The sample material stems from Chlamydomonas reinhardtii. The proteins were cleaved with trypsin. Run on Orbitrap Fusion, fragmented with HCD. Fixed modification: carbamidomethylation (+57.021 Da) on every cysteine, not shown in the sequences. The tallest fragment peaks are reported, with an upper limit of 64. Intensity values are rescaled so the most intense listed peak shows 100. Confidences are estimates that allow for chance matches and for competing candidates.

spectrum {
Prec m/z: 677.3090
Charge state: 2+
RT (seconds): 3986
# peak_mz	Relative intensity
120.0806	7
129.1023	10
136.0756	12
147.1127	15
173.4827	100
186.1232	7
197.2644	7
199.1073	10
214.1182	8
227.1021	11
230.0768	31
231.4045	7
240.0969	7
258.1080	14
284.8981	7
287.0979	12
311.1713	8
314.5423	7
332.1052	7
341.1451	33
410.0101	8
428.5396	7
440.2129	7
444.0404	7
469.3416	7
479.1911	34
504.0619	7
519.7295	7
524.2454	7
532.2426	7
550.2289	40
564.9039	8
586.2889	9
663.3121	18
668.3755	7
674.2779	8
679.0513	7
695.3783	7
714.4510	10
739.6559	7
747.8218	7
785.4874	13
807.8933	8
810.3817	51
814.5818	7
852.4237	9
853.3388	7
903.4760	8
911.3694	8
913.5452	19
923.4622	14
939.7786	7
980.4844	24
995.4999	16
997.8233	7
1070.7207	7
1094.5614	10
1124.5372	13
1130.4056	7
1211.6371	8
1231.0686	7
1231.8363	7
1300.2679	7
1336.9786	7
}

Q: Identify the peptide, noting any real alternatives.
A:
  NDGSGIFLAGCDK (99%)

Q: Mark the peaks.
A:
147.1127: y1+
479.1911: y4+
550.2289: y5+
663.3121: y6+
810.3817: y7+
923.4622: y8+
980.4844: y9+
1124.5372: y11+
230.0768: b2+
287.0979: b3+
129.1023: y1-H2O+
674.2779: b7-NH3+
120.0806: imm. F

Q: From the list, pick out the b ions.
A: b2 and b3.

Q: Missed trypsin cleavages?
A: No missed sites.

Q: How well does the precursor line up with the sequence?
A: The m/z should be 677.3088 in theory, so the error is +0.3 ppm.